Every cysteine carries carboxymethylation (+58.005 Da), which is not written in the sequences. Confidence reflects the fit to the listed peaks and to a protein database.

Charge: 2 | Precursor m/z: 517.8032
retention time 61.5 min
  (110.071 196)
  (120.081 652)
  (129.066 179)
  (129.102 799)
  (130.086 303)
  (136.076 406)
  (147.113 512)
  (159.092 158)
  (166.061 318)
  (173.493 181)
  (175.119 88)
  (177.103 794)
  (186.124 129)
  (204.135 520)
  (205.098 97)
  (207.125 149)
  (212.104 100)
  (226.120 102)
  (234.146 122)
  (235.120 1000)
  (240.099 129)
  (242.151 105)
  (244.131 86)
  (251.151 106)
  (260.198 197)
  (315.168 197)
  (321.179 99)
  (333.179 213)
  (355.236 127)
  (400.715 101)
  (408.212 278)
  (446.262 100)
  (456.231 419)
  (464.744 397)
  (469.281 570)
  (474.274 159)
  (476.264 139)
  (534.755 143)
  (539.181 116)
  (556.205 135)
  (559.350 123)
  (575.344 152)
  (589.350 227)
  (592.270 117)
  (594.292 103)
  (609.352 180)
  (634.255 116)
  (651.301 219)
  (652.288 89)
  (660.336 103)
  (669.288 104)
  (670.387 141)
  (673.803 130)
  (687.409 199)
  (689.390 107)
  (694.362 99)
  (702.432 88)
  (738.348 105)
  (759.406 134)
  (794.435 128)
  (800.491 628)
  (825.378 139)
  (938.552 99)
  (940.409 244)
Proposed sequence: HPIQITTPK (near certain)
Elemental formula: C47H79N13O13
Error: -0.2 ppm
Matched intensity: 32%
Bond coverage: 5 of 8
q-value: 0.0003
Protein match: DNA polymerase nu (POLN, Q7Z5Q5)
Residues: 585-593
Taxon: Homo sapiens
Order not fixed by the main ion series: H1-P2, T6-P8
Explained peaks: {"y1 +K": 147.113, "y4 +TTP": 446.262, "y5 +I": 559.350, "y6 +Q": 687.409, "y7 +I": 800.491, "b2 +HP": 235.120, "b4 +IQ": 476.264, "b5 +I": 589.350, "y1-H2O": 129.102, "y1-NH3": 130.086, "y6-NH3": 670.387, "a2": 207.125, "IQI internal": 355.236, "immonium H": 110.071}

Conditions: The sample under study is from Homo sapiens. Conditions of this sample: material: immortalized podocytes, streptavidin pulldown; treatment: BioID bait Cdc42; genotype: wild type. The enzyme used for digestion was trypsin. Tandem mass spectra were obtained on Orbitrap Fusion.